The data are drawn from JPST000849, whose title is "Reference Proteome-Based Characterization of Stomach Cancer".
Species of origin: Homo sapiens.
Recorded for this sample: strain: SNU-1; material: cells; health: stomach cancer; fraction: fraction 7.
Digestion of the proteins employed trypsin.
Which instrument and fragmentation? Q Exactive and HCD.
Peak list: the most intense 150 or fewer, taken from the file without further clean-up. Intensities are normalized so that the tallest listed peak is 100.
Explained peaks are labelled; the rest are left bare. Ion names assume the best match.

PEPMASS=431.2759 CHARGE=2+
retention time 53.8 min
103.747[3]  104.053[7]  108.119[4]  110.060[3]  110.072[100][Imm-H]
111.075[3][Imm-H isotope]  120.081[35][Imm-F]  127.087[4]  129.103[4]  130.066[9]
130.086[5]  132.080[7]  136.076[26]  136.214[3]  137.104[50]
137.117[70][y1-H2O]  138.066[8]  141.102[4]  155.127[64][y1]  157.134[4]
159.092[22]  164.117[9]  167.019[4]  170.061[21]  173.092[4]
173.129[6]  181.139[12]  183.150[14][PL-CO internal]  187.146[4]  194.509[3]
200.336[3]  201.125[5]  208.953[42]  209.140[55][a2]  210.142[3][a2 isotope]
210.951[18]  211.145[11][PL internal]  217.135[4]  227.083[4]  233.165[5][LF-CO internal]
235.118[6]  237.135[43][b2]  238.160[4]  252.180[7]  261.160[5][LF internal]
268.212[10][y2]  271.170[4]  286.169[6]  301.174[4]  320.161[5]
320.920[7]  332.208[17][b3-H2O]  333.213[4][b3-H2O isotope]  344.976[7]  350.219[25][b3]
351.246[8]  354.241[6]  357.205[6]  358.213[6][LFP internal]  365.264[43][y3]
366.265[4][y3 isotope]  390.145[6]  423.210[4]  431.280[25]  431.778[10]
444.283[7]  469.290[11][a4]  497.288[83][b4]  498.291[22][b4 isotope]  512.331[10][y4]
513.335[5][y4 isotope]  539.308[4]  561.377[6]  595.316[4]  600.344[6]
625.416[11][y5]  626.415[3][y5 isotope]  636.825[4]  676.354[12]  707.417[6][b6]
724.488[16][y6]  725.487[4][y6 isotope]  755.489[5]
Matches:
1. HVLFPLK[Label:13C(6)15N(2)] [99%]
Modifications: a heavy SILAC label on K7
Bond coverage: 6 of 6
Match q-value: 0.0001
Protein match: Tyrosine--tRNA ligase, cytoplasmic (YARS1, P54577)
Location: 266-272
Protein's organism: Homo sapiens
Stretches of unproven order: none